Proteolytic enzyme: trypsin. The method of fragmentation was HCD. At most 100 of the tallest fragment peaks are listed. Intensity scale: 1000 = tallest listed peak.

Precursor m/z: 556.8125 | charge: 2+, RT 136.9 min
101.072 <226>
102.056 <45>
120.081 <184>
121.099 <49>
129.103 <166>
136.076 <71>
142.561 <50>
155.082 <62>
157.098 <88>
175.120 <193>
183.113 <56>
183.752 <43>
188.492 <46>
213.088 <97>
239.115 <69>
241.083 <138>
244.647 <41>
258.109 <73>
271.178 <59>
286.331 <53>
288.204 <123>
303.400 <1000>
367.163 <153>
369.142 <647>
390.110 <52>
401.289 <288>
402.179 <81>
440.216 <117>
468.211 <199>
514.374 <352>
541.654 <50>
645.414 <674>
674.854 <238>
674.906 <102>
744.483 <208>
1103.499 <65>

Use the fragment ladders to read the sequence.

Precursor m/z = 556.8125, charge = 2+, neutral mass = 1111.610 Da.

The y ions, taken from the C-terminus, build up from water plus a proton (19.018):
y1 175.120: +156.102 = R
y2 288.204: +113.084 = L/I
y3 401.289: +113.085 = L/I
y4 514.374: +113.085 = L/I
y5 645.414: +131.040 = M
y6 744.483: +99.069 = V
Subtracting the last y ion from MH+: 368.13 = a gap, left open

b ladder (N-terminus first), start = proton (1.007):
b 241.083: +240.076 = a gap, left open
b 369.142: +128.059 = Q
b 468.211: +99.069 = V

Partial sequence: [240.076]QVMLLLR. Read L as L or I.

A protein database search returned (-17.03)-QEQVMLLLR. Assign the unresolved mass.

(-17.03)-QE accounts for the 240.076 gap (calc. 240.075).
Whole peptide: calculated 1111.606 Da, measured 1111.610.

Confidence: very strong, 99%
Peaks accounted for: 645.414 -> y5 | 369.142 -> b3 | 514.374 -> y4 | 401.289 -> y3 | 101.072 -> imm Q | 744.483 -> y6 | 468.211 -> b4 | 175.120 -> y1 | 241.083 -> b2 | 288.204 -> y2 | 440.216 -> a4 | 213.088 -> a2 | 258.109 -> internal-EQ | 271.178 -> y2-NH3 | 102.056 -> imm E